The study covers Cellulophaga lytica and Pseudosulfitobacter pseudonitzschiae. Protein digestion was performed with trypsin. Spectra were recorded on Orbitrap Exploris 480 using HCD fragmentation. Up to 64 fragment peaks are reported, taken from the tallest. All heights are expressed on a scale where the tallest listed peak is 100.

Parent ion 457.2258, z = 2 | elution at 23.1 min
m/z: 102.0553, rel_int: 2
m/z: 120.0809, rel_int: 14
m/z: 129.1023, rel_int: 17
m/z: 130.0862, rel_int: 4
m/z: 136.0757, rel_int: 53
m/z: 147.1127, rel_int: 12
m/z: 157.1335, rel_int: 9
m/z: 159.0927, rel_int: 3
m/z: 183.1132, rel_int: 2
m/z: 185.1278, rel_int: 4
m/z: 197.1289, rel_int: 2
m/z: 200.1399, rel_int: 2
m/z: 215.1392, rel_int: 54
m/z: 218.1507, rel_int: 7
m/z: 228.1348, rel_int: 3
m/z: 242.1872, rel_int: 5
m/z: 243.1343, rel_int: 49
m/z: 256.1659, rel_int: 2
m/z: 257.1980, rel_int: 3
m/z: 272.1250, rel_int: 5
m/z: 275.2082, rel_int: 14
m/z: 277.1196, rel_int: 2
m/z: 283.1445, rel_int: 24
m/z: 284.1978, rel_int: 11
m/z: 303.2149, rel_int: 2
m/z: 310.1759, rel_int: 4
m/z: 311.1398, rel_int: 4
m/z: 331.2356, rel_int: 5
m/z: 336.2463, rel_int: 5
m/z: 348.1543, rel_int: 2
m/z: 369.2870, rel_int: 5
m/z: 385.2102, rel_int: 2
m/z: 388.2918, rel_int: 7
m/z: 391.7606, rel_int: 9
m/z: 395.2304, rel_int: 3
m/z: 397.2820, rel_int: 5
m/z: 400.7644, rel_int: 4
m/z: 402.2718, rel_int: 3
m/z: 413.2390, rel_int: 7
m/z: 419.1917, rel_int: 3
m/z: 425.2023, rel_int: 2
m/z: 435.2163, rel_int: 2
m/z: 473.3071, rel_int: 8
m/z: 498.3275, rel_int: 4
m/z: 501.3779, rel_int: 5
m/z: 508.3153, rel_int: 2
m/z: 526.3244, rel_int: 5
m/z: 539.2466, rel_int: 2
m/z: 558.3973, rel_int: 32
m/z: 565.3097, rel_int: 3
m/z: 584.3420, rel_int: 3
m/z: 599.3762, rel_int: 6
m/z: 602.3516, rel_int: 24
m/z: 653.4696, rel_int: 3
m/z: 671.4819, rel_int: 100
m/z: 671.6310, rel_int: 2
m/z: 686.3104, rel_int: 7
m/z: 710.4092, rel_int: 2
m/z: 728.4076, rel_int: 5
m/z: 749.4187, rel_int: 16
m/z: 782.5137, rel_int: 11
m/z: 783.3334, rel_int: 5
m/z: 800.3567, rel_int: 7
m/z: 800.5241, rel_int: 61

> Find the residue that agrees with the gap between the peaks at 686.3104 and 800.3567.
Observed difference: 114.0463. Matching residue: asparagine (N). Residue mass: 114.0429.

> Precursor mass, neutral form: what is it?
That works out to 912.437 Da: (m/z − 1.00728) × 2.

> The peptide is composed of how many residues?
Residue count: 7.

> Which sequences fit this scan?
LNFNDYK
Confidence: 99%

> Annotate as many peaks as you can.
120.08	immonium F
129.10	y1-H2O
130.09	y1-NH3
136.08	immonium Y
147.11	y1
200.14	a2
228.13	b2
310.18	y2
425.20	y3
539.25	y4
686.31	y5
783.33	y6-NH3
800.36	y6
Probably co-isolated: YFEAALAK [z=2] - y2 218.15, b2 311.14, y3 331.24, y4 402.27, y5 473.31, y6 602.35, y7 749.42